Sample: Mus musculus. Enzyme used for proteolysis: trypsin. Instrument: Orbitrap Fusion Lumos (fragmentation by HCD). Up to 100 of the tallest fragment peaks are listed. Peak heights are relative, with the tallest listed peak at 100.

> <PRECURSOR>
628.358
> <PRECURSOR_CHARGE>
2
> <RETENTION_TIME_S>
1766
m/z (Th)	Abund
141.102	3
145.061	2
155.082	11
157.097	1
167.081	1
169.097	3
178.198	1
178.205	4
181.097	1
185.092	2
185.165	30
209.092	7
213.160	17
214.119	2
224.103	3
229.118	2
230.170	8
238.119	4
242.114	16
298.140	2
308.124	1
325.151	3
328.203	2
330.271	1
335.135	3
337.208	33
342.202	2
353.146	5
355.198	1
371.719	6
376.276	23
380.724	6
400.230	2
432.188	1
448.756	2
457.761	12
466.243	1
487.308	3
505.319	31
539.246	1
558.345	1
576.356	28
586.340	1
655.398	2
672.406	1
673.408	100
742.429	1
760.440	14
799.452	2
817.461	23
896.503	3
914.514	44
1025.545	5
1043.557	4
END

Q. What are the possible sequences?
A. LVEPGSPAEK[TMT6plex]
Reliability: 0.99

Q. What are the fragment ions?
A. y1 (376.28); y2 (505.32); y3 (576.36); y4 (673.41); y5 (760.44); y5^2 (380.72); y6 (817.46); y7 (914.51); y7^2 (457.76); y8 (1043.56); b2 (213.16); b3 (342.20); y2-H2O (487.31); y3-H2O (558.35); y4-H2O (655.40); y5-H2O (742.43); y5-H2O^2 (371.72); y6-H2O (799.45); y6-H2O^2 (400.23); y7-H2O (896.50); y7-H2O^2 (448.76); y8-H2O (1025.55); a2 (185.17); internal PA-CO (141.10); internal GS (145.06); internal PG (155.08); internal SP-CO (157.10); internal SP-H2O (167.08); internal PA (169.10); internal SP (185.09); internal PGS-H2O (224.10); internal VE (229.12); internal PGS (242.11); internal PAE (298.14); internal PGSPAE (539.25); tag ion (230.17)

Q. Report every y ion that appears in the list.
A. y1, y2, y3, y4, y5, y6, y7 and y8.

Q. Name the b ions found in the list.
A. b2 and b3.

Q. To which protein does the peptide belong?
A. Na(+)/H(+) exchange regulatory cofactor NHE-RF1 (Nherf1, P70441), residues 41 to 50 (not unique: other genes encoding it, 1).